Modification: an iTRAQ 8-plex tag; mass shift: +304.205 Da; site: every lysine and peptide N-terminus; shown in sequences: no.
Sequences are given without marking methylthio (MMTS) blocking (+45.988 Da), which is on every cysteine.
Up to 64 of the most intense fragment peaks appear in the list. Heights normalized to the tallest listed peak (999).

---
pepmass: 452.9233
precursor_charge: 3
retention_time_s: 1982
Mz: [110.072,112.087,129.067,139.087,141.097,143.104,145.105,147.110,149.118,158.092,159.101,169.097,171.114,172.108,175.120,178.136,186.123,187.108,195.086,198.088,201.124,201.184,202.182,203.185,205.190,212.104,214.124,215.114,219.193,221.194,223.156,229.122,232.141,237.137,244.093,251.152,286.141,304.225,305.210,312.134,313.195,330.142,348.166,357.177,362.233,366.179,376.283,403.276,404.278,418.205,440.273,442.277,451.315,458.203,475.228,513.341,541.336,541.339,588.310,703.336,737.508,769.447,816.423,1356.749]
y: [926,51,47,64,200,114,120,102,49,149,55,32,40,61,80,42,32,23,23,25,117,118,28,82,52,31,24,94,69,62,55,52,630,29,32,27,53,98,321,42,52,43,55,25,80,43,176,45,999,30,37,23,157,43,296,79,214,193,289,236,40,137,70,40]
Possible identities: {"VHIDIGADGR": 0.99}
Molecular formula: C51[13C]7H97N18[15N]O18; Calculated monoisotopic mass: 1355.7464 Da; Precursor error: +1.2 ppm; Backbone bonds with an ion: 8 of 9; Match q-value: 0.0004; Species: Homo sapiens; Observed mass: 1355.748 Da; Order not shown by the fragments: A7-D8
Fragment assignments: Imm-H 110.072 | Imm-R-NH3 112.087 | GA internal 129.067 | y1-NH3 158.092 | IG internal 171.114 | y1 175.120 | y2-NH3 215.114 | HI-CO internal 223.156 | y2 232.141 | GAD internal 244.093 | HI internal 251.152 | y6-NH3^2+ 286.141 | cleaved tag 305.210 | y3-NH3 330.142 | DIGA internal 357.177 | HID internal 366.179 | a1 376.283 | b1 404.278 | y4 418.205 | y5-NH3 458.203 | y5 475.228 | a2 513.341 | b2 541.339 | y6 588.310 | y7 703.336 | b4 769.447 | y8 816.423 | parent 1356.749

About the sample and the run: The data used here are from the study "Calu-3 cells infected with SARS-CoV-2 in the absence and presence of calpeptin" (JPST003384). The sample was obtained from Homo sapiens. The sample: strain: Calu-3; material: cells. Cleavage enzyme: trypsin. Data were collected on TripleTOF 5600.